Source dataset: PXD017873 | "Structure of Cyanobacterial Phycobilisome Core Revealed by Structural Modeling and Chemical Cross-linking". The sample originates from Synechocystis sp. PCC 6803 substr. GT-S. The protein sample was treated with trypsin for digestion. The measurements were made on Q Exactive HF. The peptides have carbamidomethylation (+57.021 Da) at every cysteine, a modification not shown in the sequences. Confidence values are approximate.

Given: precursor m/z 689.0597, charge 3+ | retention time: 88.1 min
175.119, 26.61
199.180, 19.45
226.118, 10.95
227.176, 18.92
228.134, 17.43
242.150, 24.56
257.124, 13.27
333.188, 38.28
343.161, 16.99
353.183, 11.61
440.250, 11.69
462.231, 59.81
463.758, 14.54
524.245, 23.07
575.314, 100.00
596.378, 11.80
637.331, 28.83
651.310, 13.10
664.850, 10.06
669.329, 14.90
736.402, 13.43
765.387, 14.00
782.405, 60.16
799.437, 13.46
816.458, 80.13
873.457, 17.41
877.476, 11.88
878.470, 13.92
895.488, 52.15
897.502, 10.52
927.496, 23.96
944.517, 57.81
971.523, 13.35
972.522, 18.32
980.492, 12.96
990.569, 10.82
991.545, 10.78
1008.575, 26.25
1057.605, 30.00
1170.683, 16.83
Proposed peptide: LNDPQTIILLQQLLESAR
Assignment confidence: confident, 99%
Molecular formula: C91H157N25O29; Error: -0.3 ppm; Matched intensity: 80%; Backbone bonds with an ion: 11 of 17; Protein's organism: Synechocystis sp.; Neutral mass: 2064.157 Da; Order not fixed by the main ion series: L1-N2, P4-I7, Q12-L13, S16-A17
Ion assignments: 175.119 = y1 | 199.180 = II-CO internal | 226.118 = PQ internal | 227.176 = II internal | 228.134 = b2 | 242.150 = LQ internal | 257.124 = QQ internal | 333.188 = y3 | 343.161 = b3 | 440.250 = PQTI internal | 462.231 = y4 | 463.758 = y8-H2O++ | 575.314 = y5 | 651.310 = b6-H2O | 782.405 = b7 | 799.437 = y7-NH3 | 816.458 = y7 | 877.476 = b8-H2O | 878.470 = b8-NH3 | 895.488 = b8 | 927.496 = y8-NH3 | 944.517 = y8 | 990.569 = b9-H2O | 991.545 = b9-NH3 | 1008.575 = b9 | 1057.605 = y9 | 1170.683 = y10